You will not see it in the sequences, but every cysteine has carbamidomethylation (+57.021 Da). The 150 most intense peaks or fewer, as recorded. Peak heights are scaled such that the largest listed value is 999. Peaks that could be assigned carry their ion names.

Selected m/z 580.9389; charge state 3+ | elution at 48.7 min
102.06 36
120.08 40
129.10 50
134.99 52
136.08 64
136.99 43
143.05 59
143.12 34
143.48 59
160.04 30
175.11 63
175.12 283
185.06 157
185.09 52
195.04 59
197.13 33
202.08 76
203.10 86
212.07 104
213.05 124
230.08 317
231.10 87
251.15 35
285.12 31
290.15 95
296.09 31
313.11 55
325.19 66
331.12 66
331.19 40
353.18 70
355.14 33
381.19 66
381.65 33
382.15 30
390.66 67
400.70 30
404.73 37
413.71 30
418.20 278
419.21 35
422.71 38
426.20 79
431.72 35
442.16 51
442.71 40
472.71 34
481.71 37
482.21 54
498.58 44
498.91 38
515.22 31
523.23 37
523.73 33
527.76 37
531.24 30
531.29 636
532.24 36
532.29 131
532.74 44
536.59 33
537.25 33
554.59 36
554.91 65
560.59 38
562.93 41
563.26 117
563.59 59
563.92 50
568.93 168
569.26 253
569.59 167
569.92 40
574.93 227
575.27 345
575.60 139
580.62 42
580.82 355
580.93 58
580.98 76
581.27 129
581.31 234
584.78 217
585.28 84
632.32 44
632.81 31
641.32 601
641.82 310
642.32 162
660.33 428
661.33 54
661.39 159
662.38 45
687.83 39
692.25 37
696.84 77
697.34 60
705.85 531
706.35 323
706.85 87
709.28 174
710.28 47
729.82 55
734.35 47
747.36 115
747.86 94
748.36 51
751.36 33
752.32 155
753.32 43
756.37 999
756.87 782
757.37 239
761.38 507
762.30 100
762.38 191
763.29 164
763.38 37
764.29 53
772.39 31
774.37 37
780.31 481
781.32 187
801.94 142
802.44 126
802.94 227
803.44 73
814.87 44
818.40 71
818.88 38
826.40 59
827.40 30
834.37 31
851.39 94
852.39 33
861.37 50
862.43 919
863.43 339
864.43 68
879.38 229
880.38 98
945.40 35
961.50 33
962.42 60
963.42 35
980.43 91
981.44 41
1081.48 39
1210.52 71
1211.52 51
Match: not identified

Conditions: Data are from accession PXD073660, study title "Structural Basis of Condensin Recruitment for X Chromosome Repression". The sample originates from Caenorhabditis elegans. The sample: treatment: BS3 cross-linking; dose: 0.5 mM BS3; extract: in-gel trypsin digest of cross-linked bands. Proteins were cut into peptides with trypsin. Instrument of acquisition: Orbitrap Ascend.